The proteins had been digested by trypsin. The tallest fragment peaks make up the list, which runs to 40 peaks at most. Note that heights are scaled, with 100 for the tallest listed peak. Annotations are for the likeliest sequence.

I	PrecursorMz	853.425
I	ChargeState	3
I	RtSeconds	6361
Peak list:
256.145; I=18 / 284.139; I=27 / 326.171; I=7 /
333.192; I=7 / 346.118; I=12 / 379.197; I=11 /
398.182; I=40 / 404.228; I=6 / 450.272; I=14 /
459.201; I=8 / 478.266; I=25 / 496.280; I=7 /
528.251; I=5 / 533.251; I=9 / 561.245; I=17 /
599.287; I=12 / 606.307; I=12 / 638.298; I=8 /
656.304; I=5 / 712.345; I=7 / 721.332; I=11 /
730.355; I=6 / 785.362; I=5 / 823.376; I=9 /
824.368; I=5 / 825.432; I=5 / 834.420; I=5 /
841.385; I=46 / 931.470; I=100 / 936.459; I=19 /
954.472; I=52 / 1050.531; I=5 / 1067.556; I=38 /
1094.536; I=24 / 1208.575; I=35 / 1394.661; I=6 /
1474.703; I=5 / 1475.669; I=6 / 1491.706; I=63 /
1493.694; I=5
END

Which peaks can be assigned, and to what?
- y2, 333.19
- y3, 404.23
- y5, 606.31
- y6, 721.33
- y7, 834.42
- y8, 931.47
- y9, 1094.54
- y10, 1208.58
- y11, 1394.66
- y12, 1491.71
- b5, 496.28
- b6, 656.30
- b8, 841.39
- b9, 954.47
- b10, 1067.56
- b4-H2O, 379.20
- b5-H2O, 478.27
- b6-H2O, 638.30
- b8-H2O, 823.38
- b8-NH3, 824.37
- b9-H2O, 936.46
- b10-NH3, 1050.53
- int. PW-CO, 256.15
- int. PW, 284.14
- int. PLD, 326.17
- int. C(+57.02)GQ, 346.12
- int. PWN, 398.18
- int. C(+57.02)GQI, 459.20
- int. PLDMA, 528.25
- int. PWNY, 561.25
- int. PLDMAA, 599.29

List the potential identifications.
{"EPLGVC(+57.02)GQIIPWNYPLDMAAWK": "near certain, 99%"}